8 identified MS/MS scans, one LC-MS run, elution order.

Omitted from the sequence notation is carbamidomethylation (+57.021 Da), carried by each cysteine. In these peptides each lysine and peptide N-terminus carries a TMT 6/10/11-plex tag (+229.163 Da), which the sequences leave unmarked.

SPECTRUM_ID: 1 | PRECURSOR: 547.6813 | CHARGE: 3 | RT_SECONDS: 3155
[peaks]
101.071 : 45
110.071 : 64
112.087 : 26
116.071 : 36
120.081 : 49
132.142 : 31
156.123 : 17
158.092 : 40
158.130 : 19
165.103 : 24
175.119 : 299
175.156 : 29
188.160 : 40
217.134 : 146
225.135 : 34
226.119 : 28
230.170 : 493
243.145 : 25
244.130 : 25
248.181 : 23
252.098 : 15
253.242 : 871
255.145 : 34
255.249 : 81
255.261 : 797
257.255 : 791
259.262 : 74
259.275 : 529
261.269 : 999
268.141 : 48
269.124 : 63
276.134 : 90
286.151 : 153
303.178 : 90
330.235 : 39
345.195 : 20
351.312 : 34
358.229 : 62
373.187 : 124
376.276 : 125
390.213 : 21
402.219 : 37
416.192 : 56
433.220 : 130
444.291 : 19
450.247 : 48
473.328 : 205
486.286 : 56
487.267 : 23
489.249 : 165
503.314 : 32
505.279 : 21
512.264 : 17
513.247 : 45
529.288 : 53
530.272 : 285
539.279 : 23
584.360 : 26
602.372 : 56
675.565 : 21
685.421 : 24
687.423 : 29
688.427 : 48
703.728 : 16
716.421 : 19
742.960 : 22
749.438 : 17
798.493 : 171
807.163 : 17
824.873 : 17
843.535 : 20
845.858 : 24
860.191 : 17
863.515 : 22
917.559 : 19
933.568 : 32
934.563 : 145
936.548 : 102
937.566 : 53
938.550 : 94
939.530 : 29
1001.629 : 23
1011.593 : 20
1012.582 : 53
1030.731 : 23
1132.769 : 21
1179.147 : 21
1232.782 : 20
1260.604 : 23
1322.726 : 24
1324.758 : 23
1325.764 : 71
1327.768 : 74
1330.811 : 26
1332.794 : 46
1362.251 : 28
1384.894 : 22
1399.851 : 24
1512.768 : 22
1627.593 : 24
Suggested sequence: QQKPVEPK
Conf.: fairly confident
Annotated peaks: immonium Q = 101.071, intact tag = 230.170, a1 = 330.235, b1 = 358.229, y1 = 376.276, y2 = 473.328, b2 = 486.286, y3-H2O = 584.360, y3 = 602.372, y5 = 798.493

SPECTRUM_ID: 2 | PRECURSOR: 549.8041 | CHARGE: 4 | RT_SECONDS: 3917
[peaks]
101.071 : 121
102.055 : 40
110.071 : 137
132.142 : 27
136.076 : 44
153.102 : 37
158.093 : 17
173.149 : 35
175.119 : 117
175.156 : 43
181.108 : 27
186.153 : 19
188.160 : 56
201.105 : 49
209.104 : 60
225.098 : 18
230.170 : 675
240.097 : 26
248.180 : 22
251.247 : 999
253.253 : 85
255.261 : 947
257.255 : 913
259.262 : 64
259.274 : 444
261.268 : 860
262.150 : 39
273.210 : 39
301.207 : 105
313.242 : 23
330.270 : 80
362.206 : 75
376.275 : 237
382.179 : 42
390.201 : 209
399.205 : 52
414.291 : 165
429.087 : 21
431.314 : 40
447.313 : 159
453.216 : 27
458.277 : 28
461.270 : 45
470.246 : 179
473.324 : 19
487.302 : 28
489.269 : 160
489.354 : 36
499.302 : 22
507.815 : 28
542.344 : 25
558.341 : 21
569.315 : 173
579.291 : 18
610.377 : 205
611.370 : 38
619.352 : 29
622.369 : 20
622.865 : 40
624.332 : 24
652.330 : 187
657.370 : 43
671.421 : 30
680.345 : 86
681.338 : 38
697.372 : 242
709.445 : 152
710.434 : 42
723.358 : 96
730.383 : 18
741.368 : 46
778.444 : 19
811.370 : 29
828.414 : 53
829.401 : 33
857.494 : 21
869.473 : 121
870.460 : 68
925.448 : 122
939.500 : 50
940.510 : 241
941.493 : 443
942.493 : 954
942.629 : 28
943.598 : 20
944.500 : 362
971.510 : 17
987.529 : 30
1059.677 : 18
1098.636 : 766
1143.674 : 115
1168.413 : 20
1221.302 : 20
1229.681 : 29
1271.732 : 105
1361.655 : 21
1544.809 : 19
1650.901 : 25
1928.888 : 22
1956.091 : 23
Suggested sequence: AIQDKEQPMQVAHSR
Conf.: fairly confident
Source protein: Tektin (MGAL_10B026084, A0A8B6GHQ1)
Residues: 437-451
Annotated peaks: immonium Q = 101.071, immonium E = 102.055, immonium H = 110.071, y1-NH3 = 158.093, y1 = 175.119, intact tag = 230.170, y2 = 262.150, a1 = 273.210, b1 = 301.207, y3-NH3 = 382.179, y3 = 399.205, b2 = 414.291, y4-NH3 = 453.216, y4 = 470.246, b5-NH3^2+ = 499.302, b5^2+ = 507.815, b3 = 542.344, y5 = 569.315, b4 = 657.370, y6-NH3 = 680.345, y6 = 697.372, y7 = 828.414, y14-H2O^2+ = 939.500, b6 = 1143.674, b7 = 1271.732

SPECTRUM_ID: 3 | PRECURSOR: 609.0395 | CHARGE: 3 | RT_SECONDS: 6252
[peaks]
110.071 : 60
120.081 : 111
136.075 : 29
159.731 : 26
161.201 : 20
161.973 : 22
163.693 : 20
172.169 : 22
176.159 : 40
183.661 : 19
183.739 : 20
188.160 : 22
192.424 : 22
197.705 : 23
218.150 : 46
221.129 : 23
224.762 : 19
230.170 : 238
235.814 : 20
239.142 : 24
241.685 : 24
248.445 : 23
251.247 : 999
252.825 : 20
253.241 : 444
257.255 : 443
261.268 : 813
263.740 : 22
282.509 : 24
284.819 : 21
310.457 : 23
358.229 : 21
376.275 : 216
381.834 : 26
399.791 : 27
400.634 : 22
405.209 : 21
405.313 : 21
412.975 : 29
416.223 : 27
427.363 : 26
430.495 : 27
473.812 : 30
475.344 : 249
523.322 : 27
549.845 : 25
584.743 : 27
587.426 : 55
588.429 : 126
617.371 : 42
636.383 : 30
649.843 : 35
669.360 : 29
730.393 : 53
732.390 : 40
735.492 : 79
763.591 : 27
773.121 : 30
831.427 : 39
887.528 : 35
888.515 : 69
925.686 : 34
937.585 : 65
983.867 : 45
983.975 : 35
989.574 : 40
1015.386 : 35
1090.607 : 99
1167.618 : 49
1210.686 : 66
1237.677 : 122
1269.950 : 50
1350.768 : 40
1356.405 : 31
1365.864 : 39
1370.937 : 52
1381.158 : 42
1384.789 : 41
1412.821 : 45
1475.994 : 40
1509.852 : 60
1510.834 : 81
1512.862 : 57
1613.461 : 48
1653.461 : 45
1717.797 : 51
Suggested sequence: KADDTTFIVK
Conf.: confident
Annotated peaks: immonium F = 120.081, intact tag = 230.170, y1 = 376.275, y2 = 475.344, b1 = 587.426, y3 = 588.429, y4 = 735.492, b4 = 888.515, y6 = 937.585, b5 = 989.574, b6 = 1090.607, b7 = 1237.677, b8 = 1350.768

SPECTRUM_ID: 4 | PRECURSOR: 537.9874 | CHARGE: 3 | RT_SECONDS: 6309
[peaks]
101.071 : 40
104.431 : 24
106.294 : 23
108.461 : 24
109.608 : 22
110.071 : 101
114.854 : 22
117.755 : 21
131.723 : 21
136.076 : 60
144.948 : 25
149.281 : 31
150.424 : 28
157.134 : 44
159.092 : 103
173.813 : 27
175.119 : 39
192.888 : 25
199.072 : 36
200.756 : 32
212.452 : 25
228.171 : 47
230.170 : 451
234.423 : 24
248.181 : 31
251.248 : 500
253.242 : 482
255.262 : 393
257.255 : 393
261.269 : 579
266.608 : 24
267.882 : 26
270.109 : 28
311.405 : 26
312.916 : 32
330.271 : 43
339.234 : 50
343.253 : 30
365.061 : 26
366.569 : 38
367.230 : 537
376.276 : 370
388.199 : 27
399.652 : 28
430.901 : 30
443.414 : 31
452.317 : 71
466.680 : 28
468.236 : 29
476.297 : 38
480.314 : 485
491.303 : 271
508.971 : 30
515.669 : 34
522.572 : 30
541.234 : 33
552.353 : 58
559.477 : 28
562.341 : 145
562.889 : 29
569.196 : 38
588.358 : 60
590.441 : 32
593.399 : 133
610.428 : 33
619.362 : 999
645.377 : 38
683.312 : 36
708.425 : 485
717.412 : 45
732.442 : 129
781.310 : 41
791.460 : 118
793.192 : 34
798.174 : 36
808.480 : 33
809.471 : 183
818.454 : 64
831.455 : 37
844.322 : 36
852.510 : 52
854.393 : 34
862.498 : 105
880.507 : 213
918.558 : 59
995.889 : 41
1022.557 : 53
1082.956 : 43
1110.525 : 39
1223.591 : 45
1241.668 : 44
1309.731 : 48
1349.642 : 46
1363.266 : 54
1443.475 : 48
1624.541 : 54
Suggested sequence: HILDTAIGADK
Conf.: confident
Source protein: Programmed cell death 6-interacting protein (MGAL_10B068196, A0A8B6D9E3)
Residues: 500-510
Annotated peaks: immonium H = 110.071, intact tag = 230.170, a1 = 339.234, b1 = 367.230, y1 = 376.276, a2 = 452.317, b2 = 480.314, y2 = 491.303, y3 = 562.341, b3 = 593.399, y4 = 619.362, b4 = 708.425, y5 = 732.442, b5-H2O = 791.460, b5 = 809.471, a6 = 852.510, b6-H2O = 862.498, b6 = 880.507

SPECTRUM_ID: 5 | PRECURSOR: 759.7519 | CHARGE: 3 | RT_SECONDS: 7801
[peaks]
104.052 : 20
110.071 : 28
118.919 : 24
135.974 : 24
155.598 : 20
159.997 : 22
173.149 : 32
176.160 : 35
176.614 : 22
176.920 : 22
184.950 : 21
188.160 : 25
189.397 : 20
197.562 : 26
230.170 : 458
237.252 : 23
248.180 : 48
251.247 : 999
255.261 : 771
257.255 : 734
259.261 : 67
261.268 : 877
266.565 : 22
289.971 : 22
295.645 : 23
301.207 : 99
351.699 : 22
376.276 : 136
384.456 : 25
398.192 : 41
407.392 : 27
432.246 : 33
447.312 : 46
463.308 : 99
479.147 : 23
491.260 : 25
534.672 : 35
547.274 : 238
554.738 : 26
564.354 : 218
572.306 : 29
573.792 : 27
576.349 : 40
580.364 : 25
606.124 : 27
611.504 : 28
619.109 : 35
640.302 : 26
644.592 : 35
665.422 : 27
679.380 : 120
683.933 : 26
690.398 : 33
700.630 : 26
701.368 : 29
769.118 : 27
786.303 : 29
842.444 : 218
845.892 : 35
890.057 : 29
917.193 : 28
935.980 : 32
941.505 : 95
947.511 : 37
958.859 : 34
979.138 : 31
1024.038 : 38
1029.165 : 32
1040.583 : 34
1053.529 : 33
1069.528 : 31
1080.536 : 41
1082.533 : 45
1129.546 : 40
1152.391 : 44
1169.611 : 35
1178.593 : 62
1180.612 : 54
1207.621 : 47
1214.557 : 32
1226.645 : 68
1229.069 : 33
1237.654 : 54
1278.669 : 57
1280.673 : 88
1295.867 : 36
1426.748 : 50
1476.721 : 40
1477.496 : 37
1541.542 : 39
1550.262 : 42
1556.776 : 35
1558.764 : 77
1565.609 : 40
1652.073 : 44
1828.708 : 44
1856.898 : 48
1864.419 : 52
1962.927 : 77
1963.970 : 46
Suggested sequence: AMDFKGEVVYDTSK
Conf.: confident
Source protein: GDP-L-fucose synthase (MGAL_10B027456, A0A8B6CCQ1)
Residues: 259-272
Annotated peaks: immonium M = 104.052, intact tag = 230.170, b1 = 301.207, y1 = 376.276, b2 = 432.246, y2 = 463.308, b3 = 547.274, y3 = 564.354, y4 = 679.380, y5 = 842.444, y6 = 941.505, y7 = 1040.583, y8 = 1169.611, y9 = 1226.645, b7 = 1237.654

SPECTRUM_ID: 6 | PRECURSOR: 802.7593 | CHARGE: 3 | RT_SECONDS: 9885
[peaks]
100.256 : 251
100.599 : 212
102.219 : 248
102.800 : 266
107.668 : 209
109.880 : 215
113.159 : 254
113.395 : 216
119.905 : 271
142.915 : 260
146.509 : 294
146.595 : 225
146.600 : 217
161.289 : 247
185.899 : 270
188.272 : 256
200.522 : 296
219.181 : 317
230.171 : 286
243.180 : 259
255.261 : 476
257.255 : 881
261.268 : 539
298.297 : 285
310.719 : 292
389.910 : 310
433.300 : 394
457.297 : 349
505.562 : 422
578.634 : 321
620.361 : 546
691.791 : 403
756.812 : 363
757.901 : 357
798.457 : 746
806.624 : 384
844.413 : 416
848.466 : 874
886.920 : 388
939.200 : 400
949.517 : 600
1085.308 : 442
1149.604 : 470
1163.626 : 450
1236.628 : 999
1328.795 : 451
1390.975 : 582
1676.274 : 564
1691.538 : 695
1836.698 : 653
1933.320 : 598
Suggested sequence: VQYLDTAESMQLTYTGK
Conf.: confident
Annotated peaks: intact tag = 230.171, y2 = 433.300, b2 = 457.297, b3 = 620.361, y5 = 798.457, b5 = 848.466, b6 = 949.517, b8 = 1149.604, b9 = 1236.628

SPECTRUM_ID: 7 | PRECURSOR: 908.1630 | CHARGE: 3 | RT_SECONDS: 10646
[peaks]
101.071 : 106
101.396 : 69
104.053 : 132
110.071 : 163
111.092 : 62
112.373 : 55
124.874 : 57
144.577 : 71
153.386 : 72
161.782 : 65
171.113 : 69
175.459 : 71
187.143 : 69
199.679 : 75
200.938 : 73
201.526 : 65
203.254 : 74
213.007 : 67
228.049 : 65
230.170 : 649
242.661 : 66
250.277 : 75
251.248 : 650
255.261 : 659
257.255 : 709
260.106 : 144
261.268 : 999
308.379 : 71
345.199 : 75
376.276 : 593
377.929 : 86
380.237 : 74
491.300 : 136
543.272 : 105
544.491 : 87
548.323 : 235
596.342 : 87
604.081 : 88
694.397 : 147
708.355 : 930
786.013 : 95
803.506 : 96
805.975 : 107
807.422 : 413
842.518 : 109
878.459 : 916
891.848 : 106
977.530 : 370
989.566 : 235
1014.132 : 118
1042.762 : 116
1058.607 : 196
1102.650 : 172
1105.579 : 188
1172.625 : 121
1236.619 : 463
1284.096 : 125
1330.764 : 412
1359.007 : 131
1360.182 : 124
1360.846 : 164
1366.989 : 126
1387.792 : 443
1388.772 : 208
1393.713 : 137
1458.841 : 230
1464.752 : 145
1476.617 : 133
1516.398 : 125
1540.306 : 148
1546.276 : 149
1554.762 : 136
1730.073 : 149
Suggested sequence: DKTEGLLDGVMQVAVCGDK
Conf.: confident
Source protein: Integrin beta (MGAL_10B063818, A0A8B6D8N2)
Residues: 423-441
Annotated peaks: immonium Q = 101.071, immonium M = 104.053, intact tag = 230.170, b1 = 345.199, y1 = 376.276, y2 = 491.300, y3 = 548.323, b9^2+ = 694.397, y4 = 708.355, b3 = 803.506, y5 = 807.422, y6 = 878.459, y7 = 977.530, b5 = 989.566, b6 = 1102.650, y8 = 1105.579, y9 = 1236.619, b8 = 1330.764, b9 = 1387.792

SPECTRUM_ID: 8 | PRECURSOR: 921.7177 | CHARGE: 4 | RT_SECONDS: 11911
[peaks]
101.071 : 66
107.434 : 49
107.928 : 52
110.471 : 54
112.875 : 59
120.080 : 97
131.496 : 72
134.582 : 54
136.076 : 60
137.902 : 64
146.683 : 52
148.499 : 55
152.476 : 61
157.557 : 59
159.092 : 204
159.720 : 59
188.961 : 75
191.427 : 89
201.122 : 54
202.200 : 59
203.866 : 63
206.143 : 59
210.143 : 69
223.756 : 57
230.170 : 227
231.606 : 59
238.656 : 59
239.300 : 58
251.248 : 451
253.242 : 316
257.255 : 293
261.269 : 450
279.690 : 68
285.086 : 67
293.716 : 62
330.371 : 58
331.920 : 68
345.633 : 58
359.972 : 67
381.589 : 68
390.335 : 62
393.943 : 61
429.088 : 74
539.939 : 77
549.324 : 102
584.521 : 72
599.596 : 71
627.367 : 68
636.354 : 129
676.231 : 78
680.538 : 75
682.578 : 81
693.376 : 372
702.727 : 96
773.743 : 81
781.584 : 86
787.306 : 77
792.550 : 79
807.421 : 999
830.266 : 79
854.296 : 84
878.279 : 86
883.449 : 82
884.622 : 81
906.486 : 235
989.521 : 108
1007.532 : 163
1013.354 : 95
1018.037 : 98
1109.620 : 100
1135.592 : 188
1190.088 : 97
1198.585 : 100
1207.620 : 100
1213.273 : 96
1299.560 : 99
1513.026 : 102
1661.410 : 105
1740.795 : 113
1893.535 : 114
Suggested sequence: ATFSGNVTQWDIFDAYQEDFEKQEK
Conf.: fairly confident
Source protein: Dynein intermediate chain 1, axonemal (MGAL_10B006669, A0A8B6GJK9)
Residues: 218-242
Annotated peaks: immonium Q = 101.071, immonium F = 120.080, immonium Y = 136.076, immonium W = 159.092, intact tag = 230.170, b3 = 549.324, b4 = 636.354, b5 = 693.376, b6 = 807.421, b7 = 906.486, b8-H2O = 989.521, b8 = 1007.532, b9 = 1135.592

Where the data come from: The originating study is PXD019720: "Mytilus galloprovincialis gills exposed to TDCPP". Source organism: Mytilus galloprovincialis. The sample: run type: fraction series; material: gills; mixed conditions: control, solvent control (acetone) and TDCPP 10 µg/L at 7 and 28 days; extract: high pH reversed-phase peptide fraction; fraction: fraction 5. Digestion enzyme: trypsin. Acquisition was done on LTQ Orbitrap Elite.